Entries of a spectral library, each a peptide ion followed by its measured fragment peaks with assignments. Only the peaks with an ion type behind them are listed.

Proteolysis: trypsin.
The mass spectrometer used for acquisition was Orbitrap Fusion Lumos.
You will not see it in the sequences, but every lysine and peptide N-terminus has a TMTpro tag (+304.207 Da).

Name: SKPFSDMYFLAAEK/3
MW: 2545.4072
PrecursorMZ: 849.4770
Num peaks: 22
305.214 17 intact tag
392.246 10 b1
412.778 12 b2²⁺
451.319 51 y1
580.363 29 y2
635.866 100 b6²⁺
651.398 75 y3
701.386 76 b7²⁺
722.434 82 y4
782.917 62 b8²⁺
783.419 76 b8²⁺ isotope
824.550 15 b2
835.516 27 y5
856.453 59 b9²⁺
856.955 74 b9²⁺ isotope
912.997 29 b10²⁺
948.515 11 b11²⁺
949.013 15 b11²⁺ isotope
982.582 22 y6
1270.723 8 b6
1276.691 14 y8
1401.750 7 b7
Estimated confidence: 99%

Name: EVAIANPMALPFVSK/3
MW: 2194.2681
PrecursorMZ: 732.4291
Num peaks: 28
186.087 6 int AN
201.105 5 int PM-CO
217.133 16 int PF-CO
229.100 12 int PM
245.128 18 int PF
299.171 5 int IAN
300.137 24 int PMA
305.213 3 intact tag
344.196 5 int PFV
413.220 3 int PMAL
434.256 8 b1
441.274 14 y5²⁺
451.319 22 y1
533.324 12 b2
538.351 58 y2
604.361 53 b3
637.419 34 y3
689.449 3 a4
717.445 41 b4
784.487 14 y4
788.482 38 b5
874.531 6 a6
881.539 77 y5
902.525 100 b6
994.620 4 y6
1065.662 3 y7
1130.619 4 b8
1201.647 5 b9
Estimated confidence: 99%

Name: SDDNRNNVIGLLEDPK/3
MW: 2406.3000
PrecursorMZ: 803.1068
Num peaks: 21
305.214 5 intact tag
451.319 8 y1
507.273 8 b2
548.372 100 y2
610.303 8 b8²⁺
622.300 20 b3
663.399 8 y3
666.844 10 b9²⁺
695.355 10 b10²⁺
751.896 12 b11²⁺
792.443 7 y4
797.435 7 precursor-NH3³⁺
808.439 8 b12²⁺
872.958 7 b13²⁺
893.510 13 y13²⁺
905.522 5 y5
930.472 41 b14²⁺
930.974 51 b14²⁺ isotope
1075.630 5 y7
1202.571 4 b8-NH3
1859.944 15 b14
Estimated confidence: 99%

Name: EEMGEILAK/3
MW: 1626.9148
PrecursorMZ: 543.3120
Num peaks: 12
187.071 4 int GE
434.256 5 b1
451.320 46 y1
522.357 67 y2
563.299 20 b2
635.441 24 y3
694.341 17 b3
751.360 25 b4
852.409 10 a5
880.403 100 b5
965.496 3 a6
993.492 20 b6
Estimated confidence: 99%

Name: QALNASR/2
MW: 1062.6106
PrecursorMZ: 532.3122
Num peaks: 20
158.092 29 y1-NH3
175.119 70 y1
245.124 24 y2-NH3
262.151 12 y2
305.214 16 intact tag
316.162 12 y3-NH3
333.187 19 y3
405.279 10 a1
430.204 33 y4-NH3
433.273 57 b1
447.231 17 y4
504.310 100 b2
523.307 34 precursor-H2O²⁺
560.319 14 y5
589.399 9 a3
614.320 10 y6-NH3
617.395 69 b3
631.352 48 y6
731.437 60 b4
802.474 36 b5
Estimated confidence: 99%